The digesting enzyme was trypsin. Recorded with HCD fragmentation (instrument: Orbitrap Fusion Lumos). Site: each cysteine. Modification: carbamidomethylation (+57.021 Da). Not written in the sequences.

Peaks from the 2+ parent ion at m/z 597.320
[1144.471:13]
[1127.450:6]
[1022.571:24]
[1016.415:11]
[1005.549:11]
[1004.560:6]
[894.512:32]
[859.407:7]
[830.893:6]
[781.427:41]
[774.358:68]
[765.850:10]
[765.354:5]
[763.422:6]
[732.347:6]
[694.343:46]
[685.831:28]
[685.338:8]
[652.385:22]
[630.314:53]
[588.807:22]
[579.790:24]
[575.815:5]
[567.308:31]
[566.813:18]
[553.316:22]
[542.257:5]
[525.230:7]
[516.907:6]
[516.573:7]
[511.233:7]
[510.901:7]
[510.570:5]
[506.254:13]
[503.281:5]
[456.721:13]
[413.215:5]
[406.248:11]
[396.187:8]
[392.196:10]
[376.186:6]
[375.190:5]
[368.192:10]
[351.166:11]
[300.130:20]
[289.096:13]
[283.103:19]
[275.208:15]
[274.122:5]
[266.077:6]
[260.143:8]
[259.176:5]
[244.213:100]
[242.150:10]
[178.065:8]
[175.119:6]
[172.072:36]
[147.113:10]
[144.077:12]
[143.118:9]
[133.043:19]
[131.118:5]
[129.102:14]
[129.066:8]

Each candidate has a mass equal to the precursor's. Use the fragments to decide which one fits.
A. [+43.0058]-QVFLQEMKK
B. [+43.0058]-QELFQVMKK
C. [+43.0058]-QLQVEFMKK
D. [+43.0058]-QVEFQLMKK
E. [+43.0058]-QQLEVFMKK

Answer: E, [+43.0058]-QQLEVFMKK. b and y ion matches: 5 for A, 5 for B, 8 for C, 5 for D and 12 for E.

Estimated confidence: very likely
Matched peaks: y1 +K at 147.113; y2 +K at 275.208; y3 +M at 406.248; y4 +F at 553.316; y5 +V at 652.385; y6 +E at 781.427; y7 +L at 894.512; y8 +Q at 1022.571; b1 +[+43.0058]-Q at 172.072; b2 +Q at 300.130; b3 +L at 413.215; b4 +E at 542.257; y1-H2O at 129.102; y6-H2O at 763.422; y8-H2O at 1004.560; y8-NH3 at 1005.549; y8-NH3++ at 503.281; b2-NH3 at 283.103; b3-NH3 at 396.187; b4-NH3 at 525.230; a1 at 144.077; p-NH3++ at 588.807; internal EVF at 376.186